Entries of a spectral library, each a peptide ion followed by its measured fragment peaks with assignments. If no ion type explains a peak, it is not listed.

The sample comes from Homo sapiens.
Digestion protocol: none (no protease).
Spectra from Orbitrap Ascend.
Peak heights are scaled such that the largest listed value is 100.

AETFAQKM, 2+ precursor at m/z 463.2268
120.081 ... 30 imm(F)
150.059 ... 17 y1
173.092 ... 98 a2
183.077 ... 7 b2-18
201.087 ... 41 b2
278.154 ... 42 y2
284.124 ... 13 b3-18
302.135 ... 7 b3
320.161 ... 10 internal TFA
347.173 ... 8 internal FAQ
388.202 ... 12 y3-18
389.185 ... 15 y3-17
406.214 ... 10 y3
431.194 ... 7 b4-18
448.220 ... 10 internal TFAQ
460.223 ... 6 y4-17
477.249 ... 45 y4
502.230 ... 7 b5-18
624.318 ... 41 y5
708.341 ... 8 y6-17
725.366 ... 100 y6
836.398 ... 8 y7-18
Confidence: 99%

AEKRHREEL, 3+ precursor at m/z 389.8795
110.072 ... 2 imm(H)
132.102 ... 2 y1
173.092 ... 14 a2
201.088 ... 3 b2
243.135 ... 2 y2-18
285.204 ... 1 internal KR
411.716 ... 2 y6-17^2
475.273 ... 2 y7-18^2
546.291 ... 3 y4
683.347 ... 9 y5
839.448 ... 6 y6
950.520 ... 9 y7-17
967.544 ... 100 y7
1008.533 ... 15 a8
1018.521 ... 6 b8-18
1019.509 ... 9 b8-17
1036.522 ... 20 b8
1078.565 ... 22 y8-18
1096.586 ... 99 y8
1167.623 ... 65 precursor
Confidence: 99%